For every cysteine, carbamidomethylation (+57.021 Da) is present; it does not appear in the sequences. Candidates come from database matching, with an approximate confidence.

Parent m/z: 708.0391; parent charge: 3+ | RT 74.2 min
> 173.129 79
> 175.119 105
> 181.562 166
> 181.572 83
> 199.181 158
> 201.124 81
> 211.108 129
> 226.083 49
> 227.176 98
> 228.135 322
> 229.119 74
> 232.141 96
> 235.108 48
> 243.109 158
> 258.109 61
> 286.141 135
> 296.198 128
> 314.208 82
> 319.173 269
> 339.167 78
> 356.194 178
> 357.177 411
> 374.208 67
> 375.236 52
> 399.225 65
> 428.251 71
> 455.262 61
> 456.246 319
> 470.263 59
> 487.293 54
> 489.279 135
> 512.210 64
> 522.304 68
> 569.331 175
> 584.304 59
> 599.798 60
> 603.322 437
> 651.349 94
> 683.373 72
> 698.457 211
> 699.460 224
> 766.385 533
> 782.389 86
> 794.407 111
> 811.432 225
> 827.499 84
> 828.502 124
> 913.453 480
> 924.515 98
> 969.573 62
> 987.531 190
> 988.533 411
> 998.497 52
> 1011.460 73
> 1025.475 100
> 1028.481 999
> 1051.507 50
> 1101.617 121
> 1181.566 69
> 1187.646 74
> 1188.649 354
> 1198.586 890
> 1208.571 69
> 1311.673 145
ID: VQEVINQIK[+42.0106]DFYNK[+42.0106]SGR (prob. 0.90)
Mods: acetylation on K9 and acetylation on K14
Molecular formula: C94H148N26O30
Error: +4.7 ppm
Bonds covered: 15 of 16
Protein: 3-keto-steroid reductase ERG27 (ERG27, Q12452)
Protein's organism: Saccharomyces cerevisiae
Precursor neutral mass: 2121.095 Da
Ion assignments:
> 173.129 79 = unknown
> 175.119 105 = y1
> 181.562 166 = unknown
> 181.572 83 = unknown
> 199.181 158 = unknown
> 201.124 81 = internal EV-CO
> 211.108 129 = b2-NH3
> 226.083 49 = unknown
> 227.176 98 = unknown
> 228.135 322 = b2
> 229.119 74 = internal EV
> 232.141 96 = y2
> 235.108 48 = unknown
> 243.109 158 = internal NQ
> 258.109 61 = internal QE
> 286.141 135 = internal K[+42.0106]D
> 296.198 128 = unknown
> 314.208 82 = unknown
> 319.173 269 = y3
> 339.167 78 = b3-H2O
> 356.194 178 = internal INQ
> 357.177 411 = b3
> 374.208 67 = unknown
> 375.236 52 = unknown
> 399.225 65 = internal IK[+42.0106]D
> 428.251 71 = a4
> 455.262 61 = internal VINQ
> 456.246 319 = b4
> 470.263 59 = internal QEVI
> 487.293 54 = unknown
> 489.279 135 = y4
> 512.210 64 = unknown
> 522.304 68 = unknown
> 569.331 175 = b5
> 584.304 59 = unknown
> 599.798 60 = y9(2+)
> 603.322 437 = y5
> 651.349 94 = unknown
> 683.373 72 = b6
> 698.457 211 = unknown
> 699.460 224 = unknown
> 766.385 533 = y6
> 782.389 86 = unknown
> 794.407 111 = b7-NH3
> 811.432 225 = b7
> 827.499 84 = unknown
> 828.502 124 = unknown
> 913.453 480 = y7
> 924.515 98 = b8
> 969.573 62 = unknown
> 987.531 190 = unknown
> 988.533 411 = unknown
> 998.497 52 = unknown
> 1011.460 73 = y8-NH3
> 1025.475 100 = unknown
> 1028.481 999 = y8
> 1051.507 50 = unknown
> 1101.617 121 = unknown
> 1181.566 69 = y9-NH3
> 1187.646 74 = unknown
> 1188.649 354 = unknown
> 1198.586 890 = y9
> 1208.571 69 = unknown
> 1311.673 145 = y10

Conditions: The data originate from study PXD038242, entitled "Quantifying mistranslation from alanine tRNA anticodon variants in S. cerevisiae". Source species: Saccharomyces cerevisiae. Sample conditions: material: cells; medium: medium lacking leucine and uracil. Protein digestion was performed with trypsin. MS/MS on Orbitrap Eclipse, fragmentation by HCD.